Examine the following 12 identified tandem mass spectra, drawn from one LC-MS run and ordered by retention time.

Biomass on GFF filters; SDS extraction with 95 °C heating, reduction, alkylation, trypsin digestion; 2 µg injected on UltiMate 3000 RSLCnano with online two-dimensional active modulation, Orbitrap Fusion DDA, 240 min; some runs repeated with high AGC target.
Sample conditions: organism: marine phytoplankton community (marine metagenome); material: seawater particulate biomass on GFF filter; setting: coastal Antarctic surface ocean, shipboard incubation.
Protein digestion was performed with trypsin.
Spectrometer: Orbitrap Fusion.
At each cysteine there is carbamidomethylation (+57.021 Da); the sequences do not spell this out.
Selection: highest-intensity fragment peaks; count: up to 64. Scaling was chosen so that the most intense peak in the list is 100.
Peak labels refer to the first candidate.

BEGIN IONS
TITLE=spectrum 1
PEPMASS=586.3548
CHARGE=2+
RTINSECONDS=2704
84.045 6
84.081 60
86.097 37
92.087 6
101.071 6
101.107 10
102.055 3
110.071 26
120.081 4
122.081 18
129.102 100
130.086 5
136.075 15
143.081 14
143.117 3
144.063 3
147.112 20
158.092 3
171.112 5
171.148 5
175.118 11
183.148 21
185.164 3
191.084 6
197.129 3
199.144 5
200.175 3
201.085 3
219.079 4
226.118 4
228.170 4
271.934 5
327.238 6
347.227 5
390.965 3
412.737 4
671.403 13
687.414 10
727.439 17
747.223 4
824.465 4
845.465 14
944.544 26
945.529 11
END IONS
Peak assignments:
- imm(K-NH3), 84.08
- imm(L/I), 86.10
- a1, 101.11
- y1-H2O, 129.10
- y1-NH3, 130.09
- y1, 147.11
- a2, 200.18
- b2, 228.17
- b3, 327.24
- y3, 347.23
- y7, 671.40
- y9, 845.47
- y10, 944.54
ID: KVVSSPGGLTVK
Est. probability: 0.90
Lower-ranked matches: none close
Calculated monoisotopic mass: 1170.6972 Da

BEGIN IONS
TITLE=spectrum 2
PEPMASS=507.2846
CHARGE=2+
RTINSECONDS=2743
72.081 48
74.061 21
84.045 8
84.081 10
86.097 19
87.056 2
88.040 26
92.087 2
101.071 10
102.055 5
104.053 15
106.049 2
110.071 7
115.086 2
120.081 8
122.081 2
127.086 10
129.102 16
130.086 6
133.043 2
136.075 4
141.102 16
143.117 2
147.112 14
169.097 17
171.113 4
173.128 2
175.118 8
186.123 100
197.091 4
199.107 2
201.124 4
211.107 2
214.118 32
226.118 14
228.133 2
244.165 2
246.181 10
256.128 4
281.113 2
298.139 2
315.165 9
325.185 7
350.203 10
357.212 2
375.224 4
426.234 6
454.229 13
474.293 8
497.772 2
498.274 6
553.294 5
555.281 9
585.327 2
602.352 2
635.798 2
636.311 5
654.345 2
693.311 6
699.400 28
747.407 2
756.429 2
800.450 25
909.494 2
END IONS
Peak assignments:
- imm(V), 72.08
- imm(T), 74.06
- imm(E-H2O), 84.05
- imm(K-NH3), 84.08
- a1, 87.06
- imm(Q), 101.07
- imm(E), 102.06
- y1-H2O, 129.10
- y1-NH3, 130.09
- y1, 147.11
- int. TP-CO, 171.11
- int. VT-CO, 173.13
- a2, 186.12
- b2-NH3, 197.09
- int. TP, 199.11
- int. VT, 201.12
- b2, 214.12
- int. PQ, 226.12
- int. QV, 228.13
- y2, 246.18
- b3-NH3, 298.14
- b3, 315.17
- int. PQV, 325.19
- y6²⁺, 350.20
- y3-H2O, 357.21
- y3, 375.22
- int. VTPQ, 426.23
- int. PQVE, 454.23
- y4, 474.29
- precursor-H2O²⁺, 498.27
- int. PQVEV, 553.29
- y5-NH3, 585.33
- y5, 602.35
- y6, 699.40
- y7, 800.45
ID: NVTPQVEVK
Est. probability: 0.99
Lower-ranked matches: none close
Calculated monoisotopic mass: 1012.5553 Da

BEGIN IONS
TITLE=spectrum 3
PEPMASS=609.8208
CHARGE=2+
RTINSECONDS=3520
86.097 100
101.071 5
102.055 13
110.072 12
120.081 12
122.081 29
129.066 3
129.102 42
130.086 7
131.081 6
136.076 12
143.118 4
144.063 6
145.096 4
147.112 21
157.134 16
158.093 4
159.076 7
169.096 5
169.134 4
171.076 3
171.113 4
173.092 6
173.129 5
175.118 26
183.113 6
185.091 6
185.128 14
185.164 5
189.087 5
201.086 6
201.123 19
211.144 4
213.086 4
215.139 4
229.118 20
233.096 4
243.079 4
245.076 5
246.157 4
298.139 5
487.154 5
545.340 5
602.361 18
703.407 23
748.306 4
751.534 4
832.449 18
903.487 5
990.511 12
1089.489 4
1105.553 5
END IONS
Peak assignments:
- imm(L/I), 86.10
- imm(E), 102.06
- int. SA-CO, 131.08
- int. GL-CO, 143.12
- y1-NH3, 158.09
- int. SA, 159.08
- int. GL, 171.11
- int. AE-CO, 173.09
- y1, 175.12
- int. AE, 201.09
- a2, 201.12
- b2, 229.12
- b3-H2O, 298.14
- y5, 545.34
- y6, 602.36
- y7, 703.41
- y8, 832.45
- y9, 903.49
- y10, 990.51
- y11, 1105.55
ID: LDSAETGTGLVR
Est. probability: 0.99
Lower-ranked matches: none close
Calculated monoisotopic mass: 1217.6252 Da

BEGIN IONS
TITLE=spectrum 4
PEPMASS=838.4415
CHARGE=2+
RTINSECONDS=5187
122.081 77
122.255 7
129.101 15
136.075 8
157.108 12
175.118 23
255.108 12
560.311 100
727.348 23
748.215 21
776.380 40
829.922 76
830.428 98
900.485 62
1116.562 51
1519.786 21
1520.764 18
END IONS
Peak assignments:
- imm(Y), 136.08
- y1-H2O, 157.11
- y1, 175.12
- y5, 560.31
- y7, 776.38
- precursor-NH3²⁺, 829.92
- precursor-NH3²⁺ M+1, 830.43
- b8, 900.49
- b10, 1116.56
- y14, 1519.79
ID: RGPLVVYDTDNGITR
Est. probability: 0.90
Lower-ranked matches: none close
Calculated monoisotopic mass: 1674.8689 Da

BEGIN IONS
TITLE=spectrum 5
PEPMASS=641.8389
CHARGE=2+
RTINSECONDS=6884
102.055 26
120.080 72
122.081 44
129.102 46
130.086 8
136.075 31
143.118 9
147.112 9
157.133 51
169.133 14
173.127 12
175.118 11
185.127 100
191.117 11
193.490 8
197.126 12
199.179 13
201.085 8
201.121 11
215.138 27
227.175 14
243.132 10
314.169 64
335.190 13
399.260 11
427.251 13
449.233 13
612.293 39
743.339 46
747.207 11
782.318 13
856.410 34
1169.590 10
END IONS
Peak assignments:
- imm(E), 102.06
- y1-H2O, 129.10
- y1-NH3, 130.09
- imm(Y), 136.08
- y1, 147.11
- a2, 157.13
- b2, 185.13
- int. LL-CO, 199.18
- int. AE, 201.09
- int. EL-CO, 215.14
- int. LL, 227.18
- int. EL, 243.13
- b3, 314.17
- y3, 335.19
- a4, 399.26
- b4, 427.25
- y4, 449.23
- y5, 612.29
- y6, 743.34
- y7, 856.41
- y10, 1169.59
ID: LAELLMYNSTK
Est. probability: 0.99
Lower-ranked matches: none close
Calculated monoisotopic mass: 1281.6639 Da

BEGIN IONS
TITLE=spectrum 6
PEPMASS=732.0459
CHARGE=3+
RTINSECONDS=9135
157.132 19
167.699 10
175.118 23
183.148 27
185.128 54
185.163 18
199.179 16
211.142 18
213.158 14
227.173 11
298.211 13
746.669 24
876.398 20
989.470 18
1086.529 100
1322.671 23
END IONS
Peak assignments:
- a2, 157.13
- y1, 175.12
- int. PL-CO, 183.15
- b2, 185.13
- int. IV-CO, 185.16
- int. PL, 211.14
- int. IV, 213.16
- b3, 298.21
- y7, 876.40
- y8, 989.47
- y9, 1086.53
ID: LAIVDPLSGNQPLFSHDNTR
Est. probability: 0.90
Lower-ranked matches: none close
Calculated monoisotopic mass: 2193.1178 Da

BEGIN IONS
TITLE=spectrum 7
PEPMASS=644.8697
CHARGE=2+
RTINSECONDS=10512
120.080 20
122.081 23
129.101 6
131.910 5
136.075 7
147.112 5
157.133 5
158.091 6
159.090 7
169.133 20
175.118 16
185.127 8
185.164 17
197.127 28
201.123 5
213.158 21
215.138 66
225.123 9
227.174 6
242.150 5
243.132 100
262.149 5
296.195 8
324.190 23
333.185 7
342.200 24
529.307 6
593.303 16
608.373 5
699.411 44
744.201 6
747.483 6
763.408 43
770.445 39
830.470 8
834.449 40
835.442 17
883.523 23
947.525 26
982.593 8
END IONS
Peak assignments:
- int. LA-CO, 157.13
- y1-NH3, 158.09
- y1, 175.12
- int. LA, 185.13
- int. LV-CO, 185.16
- int. LV, 213.16
- a2, 215.14
- b2-H2O, 225.12
- int. LL, 227.17
- int. LAG, 242.15
- b2, 243.13
- y2, 262.15
- b3-H2O, 324.19
- y3, 333.19
- b3, 342.20
- y5-CH4SO, 529.31
- y5, 593.30
- y7-CH4SO, 699.41
- y7, 763.41
- y8-CH4SO, 770.45
- y8, 834.45
- y9-CH4SO, 883.52
- y9, 947.53
- y10-CH4SO, 982.59
ID: ELVLAGLLM[Oxidation]ASR
Est. probability: 0.99
Lower-ranked matches: none close
Calculated monoisotopic mass: 1287.7221 Da

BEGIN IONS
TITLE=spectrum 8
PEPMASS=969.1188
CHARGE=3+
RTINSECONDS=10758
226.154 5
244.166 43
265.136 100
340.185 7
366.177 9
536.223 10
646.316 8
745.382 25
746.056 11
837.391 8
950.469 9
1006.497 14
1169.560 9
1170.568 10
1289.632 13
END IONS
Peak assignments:
- y2-H2O, 226.15
- y2, 244.17
- int. PLE, 340.19
- int. HDI, 366.18
- int. PWHD, 536.22
- y5, 646.32
- y6, 745.38
- b7, 837.39
- b8, 950.47
- y8, 1006.50
- y9, 1169.56
- y9 M+1, 1170.57
- b11, 1289.63
ID: TISPWHDIPLEAGDGM[Oxidation]YNFVCEIPK
Est. probability: 0.90
Lower-ranked matches: none close
Calculated monoisotopic mass: 2904.3463 Da

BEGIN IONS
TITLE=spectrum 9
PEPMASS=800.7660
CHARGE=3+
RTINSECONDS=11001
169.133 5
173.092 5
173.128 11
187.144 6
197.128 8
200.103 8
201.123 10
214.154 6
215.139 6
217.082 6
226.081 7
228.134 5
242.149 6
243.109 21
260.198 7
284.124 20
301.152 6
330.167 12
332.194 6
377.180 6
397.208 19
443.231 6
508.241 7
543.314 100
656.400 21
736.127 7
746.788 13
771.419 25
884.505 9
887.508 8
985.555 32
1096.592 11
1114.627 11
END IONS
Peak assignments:
- int. TA, 173.09
- a2, 173.13
- int. TL-CO, 187.14
- int. TL-H2O, 197.13
- int. AQ, 200.10
- b2, 201.12
- int. QI-CO, 214.15
- int. TL, 215.14
- int. LN, 228.13
- int. QI, 242.15
- int. NQ, 243.11
- y2, 260.20
- int. PGE, 284.12
- int. TAQ, 301.15
- int. TLD, 330.17
- int. QFT, 377.18
- int. IPGE, 397.21
- b4, 443.23
- y5, 543.31
- y6, 656.40
- y7, 771.42
- y8, 884.51
- y9, 985.56
- y10-NH3, 1096.59
ID: SLNQVGQFTAQIQTLDIPGEIK
Est. probability: 0.90
Lower-ranked matches: none close
Calculated monoisotopic mass: 2399.2696 Da

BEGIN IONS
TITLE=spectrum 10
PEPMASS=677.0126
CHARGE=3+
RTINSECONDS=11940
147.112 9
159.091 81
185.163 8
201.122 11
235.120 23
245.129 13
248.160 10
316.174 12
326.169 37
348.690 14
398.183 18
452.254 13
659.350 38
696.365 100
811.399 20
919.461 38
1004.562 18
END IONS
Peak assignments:
- y1, 147.11
- imm(W), 159.09
- int. PH, 235.12
- int. PF, 245.13
- y2, 248.16
- int. PLD, 326.17
- y6²⁺, 348.69
- b3, 398.18
- y4, 452.25
- y6, 696.37
- y7, 811.40
- b8, 919.46
ID: YPHPVPLDLWDPFGFTK
Est. probability: 0.90
Lower-ranked matches: none close
Calculated monoisotopic mass: 2028.0145 Da

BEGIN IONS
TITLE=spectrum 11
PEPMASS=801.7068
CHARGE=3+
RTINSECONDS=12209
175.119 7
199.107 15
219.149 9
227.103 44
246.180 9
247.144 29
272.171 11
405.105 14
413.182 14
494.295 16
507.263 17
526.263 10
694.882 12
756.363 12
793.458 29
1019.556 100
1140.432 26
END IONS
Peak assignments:
- int. PE-CO, 199.11
- a2, 219.15
- int. PE, 227.10
- y2, 246.18
- b2, 247.14
- int. CED, 405.11
- int. PEW, 413.18
- y4, 494.30
- b4, 507.26
- int. PEWL, 526.26
- y6, 793.46
- y8, 1019.56
- b9, 1140.43
ID: VFIM[Oxidation]DNCEDLMPEWLTFVK
Est. probability: 0.85
Lower-ranked matches: none close
Calculated monoisotopic mass: 2402.0997 Da

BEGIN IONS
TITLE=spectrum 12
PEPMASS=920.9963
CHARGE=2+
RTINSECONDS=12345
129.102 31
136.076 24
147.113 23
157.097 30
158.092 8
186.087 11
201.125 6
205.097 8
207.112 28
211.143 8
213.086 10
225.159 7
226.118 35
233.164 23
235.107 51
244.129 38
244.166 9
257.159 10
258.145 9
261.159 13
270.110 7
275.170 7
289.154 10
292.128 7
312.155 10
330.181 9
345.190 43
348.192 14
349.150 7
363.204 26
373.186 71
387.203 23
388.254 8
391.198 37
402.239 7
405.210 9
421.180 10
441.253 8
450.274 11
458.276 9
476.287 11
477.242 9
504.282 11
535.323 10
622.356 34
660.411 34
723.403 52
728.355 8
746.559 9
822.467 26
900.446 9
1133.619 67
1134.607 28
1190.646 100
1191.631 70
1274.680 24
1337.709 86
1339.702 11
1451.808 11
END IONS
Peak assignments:
- a2, 129.10
- y1, 147.11
- b2, 157.10
- int. FG, 205.10
- int. SF-CO, 207.11
- int. PD, 213.09
- b3-H2O, 226.12
- int. FI-CO, 233.16
- int. SF, 235.11
- b3, 244.13
- y2-H2O, 257.16
- y2-NH3, 258.15
- int. FI, 261.16
- int. GPD, 270.11
- y2, 275.17
- int. PDV, 312.16
- int. SFI-H2O, 330.18
- int. SFI, 348.19
- a4, 363.20
- b4-H2O, 373.19
- y3, 388.25
- b4, 391.20
- a5, 476.29
- b5, 504.28
- y4, 535.32
- y6, 723.40
- y7, 822.47
- y10, 1133.62
- y11, 1190.65
- y12, 1337.71
ID: GVSFIFGPDVVSTFLQK
Est. probability: 0.98
Lower-ranked matches: none close
Calculated monoisotopic mass: 1839.9771 Da